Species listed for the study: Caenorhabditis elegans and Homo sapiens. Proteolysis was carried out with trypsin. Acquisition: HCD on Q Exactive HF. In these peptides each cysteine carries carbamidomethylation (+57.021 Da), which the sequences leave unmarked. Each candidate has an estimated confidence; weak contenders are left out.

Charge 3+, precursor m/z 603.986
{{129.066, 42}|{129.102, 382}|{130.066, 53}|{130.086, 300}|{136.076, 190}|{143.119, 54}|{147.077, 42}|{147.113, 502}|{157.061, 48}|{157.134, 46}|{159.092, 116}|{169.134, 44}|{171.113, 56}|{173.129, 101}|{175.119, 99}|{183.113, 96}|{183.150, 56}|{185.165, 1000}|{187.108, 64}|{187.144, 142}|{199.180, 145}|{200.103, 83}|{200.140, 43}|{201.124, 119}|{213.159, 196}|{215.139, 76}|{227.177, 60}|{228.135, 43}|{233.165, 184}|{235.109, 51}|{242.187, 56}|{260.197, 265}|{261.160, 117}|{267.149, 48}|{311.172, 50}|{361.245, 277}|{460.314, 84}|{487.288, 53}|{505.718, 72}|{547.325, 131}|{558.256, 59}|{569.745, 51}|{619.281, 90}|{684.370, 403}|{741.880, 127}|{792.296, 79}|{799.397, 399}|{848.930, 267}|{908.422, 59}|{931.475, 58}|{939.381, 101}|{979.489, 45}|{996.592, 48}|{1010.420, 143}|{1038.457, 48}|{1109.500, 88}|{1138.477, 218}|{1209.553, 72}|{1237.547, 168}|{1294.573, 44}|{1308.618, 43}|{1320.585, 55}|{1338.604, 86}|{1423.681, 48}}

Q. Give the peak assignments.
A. 185.17 (a_2), 147.11 (y_1), 684.37 (y_11++), 799.40 (y_13++), 129.10 (y_1-H2O), 130.09 (y_1-NH3), 361.25 (y_3), 848.93 (y_14++), 260.20 (y_2), 213.16 (b_2), 187.14 (int TL-CO), 741.88 (y_12++), 201.12 (int VT), 173.13 (int VT-CO), 183.11 (int VT-H2O), 460.31 (y_4), 200.10 (int AQ), 215.14 (int TL), 242.19 (y_2-H2O), 200.14 (int QV-CO), 228.14 (int QV)

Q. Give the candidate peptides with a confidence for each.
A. IVDDFREEFAQVTLK
P(correct): 0.99

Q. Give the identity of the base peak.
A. Ion: a_2. m/z: 185.165. Corresponds to the first 2 residues (IV), charge 1+, minus CO.